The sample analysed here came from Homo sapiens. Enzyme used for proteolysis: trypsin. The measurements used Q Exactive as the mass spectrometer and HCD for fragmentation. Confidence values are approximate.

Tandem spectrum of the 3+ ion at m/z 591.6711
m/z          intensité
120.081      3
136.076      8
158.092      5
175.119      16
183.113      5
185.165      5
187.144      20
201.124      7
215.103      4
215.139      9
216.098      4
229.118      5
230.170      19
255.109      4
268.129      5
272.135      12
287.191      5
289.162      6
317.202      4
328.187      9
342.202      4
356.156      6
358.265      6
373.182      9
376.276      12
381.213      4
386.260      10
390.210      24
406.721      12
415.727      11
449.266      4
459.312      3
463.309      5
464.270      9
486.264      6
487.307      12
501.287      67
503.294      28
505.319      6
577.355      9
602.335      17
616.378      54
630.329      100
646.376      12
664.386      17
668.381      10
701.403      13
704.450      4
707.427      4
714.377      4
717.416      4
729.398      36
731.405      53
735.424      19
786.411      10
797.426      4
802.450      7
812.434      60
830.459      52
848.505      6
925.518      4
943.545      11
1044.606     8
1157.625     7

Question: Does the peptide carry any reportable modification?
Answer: Yep: a TMT 6/10/11-plex tag on the N-terminus and deamidation on N9.

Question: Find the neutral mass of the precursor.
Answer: That works out to 1771.991 Da: (m/z − 1.00728) × 3.

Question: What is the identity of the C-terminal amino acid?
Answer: Arginine [R].

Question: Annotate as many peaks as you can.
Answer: 175.119 [y1] | 289.162 [y2] | 390.210 [y3] | 503.294 [y4] | 616.378 [y5] | 731.405 [y6] | 1044.606 [y9] | 287.191 [b1] | 386.260 [b2] | 501.287 [b3] | 630.329 [b4] | 729.398 [b5] | 1157.625 [b9] | 158.092 [y1-NH3] | 272.135 [y2-NH3] | 373.182 [y3-NH3] | 486.264 [y4-NH3] | 714.377 [y6-NH3] | 812.434 [b6-H2O] | 925.518 [b7-H2O] | 358.265 [a2] | 602.335 [a4] | 701.403 [a5] | 183.113 [internal VT-H2O] | 187.144 [internal TI-CO] | 201.124 [internal VT] | 215.103 [internal VD] | 215.139 [internal TI] | 216.098 [internal TN] | 229.118 [internal EV] | 328.187 [internal IVN[+0.9840]] | 342.202 [internal N[+0.9840]IL] | 230.170 [cleaved tag]

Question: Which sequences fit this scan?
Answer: [+229.1629]-GVDEVTIVN[+0.9840]ILTNR (high, 99%)